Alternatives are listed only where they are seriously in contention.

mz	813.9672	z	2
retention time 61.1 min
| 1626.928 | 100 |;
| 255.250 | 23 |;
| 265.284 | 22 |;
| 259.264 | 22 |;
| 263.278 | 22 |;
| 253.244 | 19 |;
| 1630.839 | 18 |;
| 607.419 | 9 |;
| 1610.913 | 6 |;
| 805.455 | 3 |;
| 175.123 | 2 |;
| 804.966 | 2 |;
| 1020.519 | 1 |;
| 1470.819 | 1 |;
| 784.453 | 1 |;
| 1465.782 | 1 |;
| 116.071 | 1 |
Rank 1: [+304.2071]-GSIDEVDK[+304.2071]R (confidence 0.60)
Measured neutral mass: 1625.920 Da
Fragment matches:
mz,ion
607.419,y2
804.966,parent-H2O(2+)
805.455,parent-NH3(2+)
1020.519,b7
1626.928,parent

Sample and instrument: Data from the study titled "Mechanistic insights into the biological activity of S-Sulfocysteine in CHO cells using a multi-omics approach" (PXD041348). Species of origin: Cricetulus griseus. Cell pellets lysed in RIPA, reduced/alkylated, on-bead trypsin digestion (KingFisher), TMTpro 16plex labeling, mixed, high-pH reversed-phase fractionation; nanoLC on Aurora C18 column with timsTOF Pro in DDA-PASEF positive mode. Experimental condition: run type: fraction series; strain: CHO-K1 GS; material: cells; extract: tryptic peptides, high pH reversed-phase fraction; fraction: fraction 2. Protease used: trypsin. What were the spectra measured on? timsTOF Pro.